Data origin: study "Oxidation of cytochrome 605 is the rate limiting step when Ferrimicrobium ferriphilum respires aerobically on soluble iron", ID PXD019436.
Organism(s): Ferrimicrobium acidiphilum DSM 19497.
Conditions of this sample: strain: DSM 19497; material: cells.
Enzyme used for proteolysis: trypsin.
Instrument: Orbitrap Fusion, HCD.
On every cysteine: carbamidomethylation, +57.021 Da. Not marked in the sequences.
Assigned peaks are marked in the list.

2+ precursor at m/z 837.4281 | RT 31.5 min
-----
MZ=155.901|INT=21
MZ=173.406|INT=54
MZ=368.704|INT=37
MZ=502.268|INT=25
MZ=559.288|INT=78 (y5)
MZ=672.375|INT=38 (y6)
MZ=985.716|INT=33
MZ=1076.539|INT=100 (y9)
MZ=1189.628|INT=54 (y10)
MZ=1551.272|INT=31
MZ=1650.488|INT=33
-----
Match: IANGEIFEQIPASER, probability 0.90
Chemical formula: C73H116N20O25
Calculated mass: 1672.8420 Da
Error: -0.2 ppm
Bond coverage: 4 of 14
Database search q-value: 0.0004
From protein: Lipoprotein LprG (FEAC_11590, A0A0D8FUR9)
Taxon: Ferrimicrobium acidiphilum
Observed mass: 1672.842 Da
Residues the ladder does not order: I1-E5, F7-Q9, P11-R15